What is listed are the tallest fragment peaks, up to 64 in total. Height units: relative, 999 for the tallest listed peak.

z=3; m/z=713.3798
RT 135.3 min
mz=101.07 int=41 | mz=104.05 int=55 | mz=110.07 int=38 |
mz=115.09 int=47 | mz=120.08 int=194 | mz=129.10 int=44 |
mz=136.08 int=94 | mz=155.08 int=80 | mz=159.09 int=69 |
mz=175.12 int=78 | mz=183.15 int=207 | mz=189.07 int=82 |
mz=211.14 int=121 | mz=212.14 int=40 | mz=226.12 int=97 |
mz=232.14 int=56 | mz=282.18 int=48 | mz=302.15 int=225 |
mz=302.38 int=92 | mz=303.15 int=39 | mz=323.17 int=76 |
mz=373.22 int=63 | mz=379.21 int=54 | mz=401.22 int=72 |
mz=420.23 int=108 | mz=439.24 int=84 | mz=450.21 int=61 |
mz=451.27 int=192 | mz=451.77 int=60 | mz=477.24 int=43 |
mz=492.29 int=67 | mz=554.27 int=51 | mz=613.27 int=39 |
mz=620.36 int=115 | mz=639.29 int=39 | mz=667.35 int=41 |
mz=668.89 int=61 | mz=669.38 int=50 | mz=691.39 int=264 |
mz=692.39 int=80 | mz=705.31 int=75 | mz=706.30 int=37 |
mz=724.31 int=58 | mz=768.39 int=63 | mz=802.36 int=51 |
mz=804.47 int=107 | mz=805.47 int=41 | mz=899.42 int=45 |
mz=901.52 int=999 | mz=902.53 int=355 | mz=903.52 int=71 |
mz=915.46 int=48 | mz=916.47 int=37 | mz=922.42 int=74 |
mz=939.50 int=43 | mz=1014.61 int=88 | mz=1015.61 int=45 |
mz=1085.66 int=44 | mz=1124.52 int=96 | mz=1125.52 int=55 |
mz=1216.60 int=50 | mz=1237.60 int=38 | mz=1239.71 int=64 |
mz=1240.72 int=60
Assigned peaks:
immonium F	120.08
y1+	175.12
b2+	189.07
y2+	232.14
b3+	302.15
a4+	373.22
y3+	379.21
b4+	401.22
y8++	451.27
y4+	492.29
y5+	620.36
y12++	668.89
y6+	691.39
y6+ isotope	692.39
b7+	705.31
b7+ isotope	706.30
b8+	802.36
y7+	804.47
y7+ isotope	805.47
b9+	899.42
y8+	901.52
y8+ isotope	902.53
y9+	1014.61
y9+ isotope	1015.61
b11+	1124.52
b11+ isotope	1125.52
b12+	1237.60
y11+	1239.71
y11+ isotope	1240.72
Leading candidate: MGLVSC[+57.0215]GPPPQLPLAQIFGR (confidence 0.90)
Chemical formula: C96H156N26O25S2
Order not fixed by the main ion series: M1-G2, S5-G7, P10-Q11

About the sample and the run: Proteins were digested with trypsin. The experiment used HCD for fragmentation. MS2 resolution: low (0.5 m/z tolerance).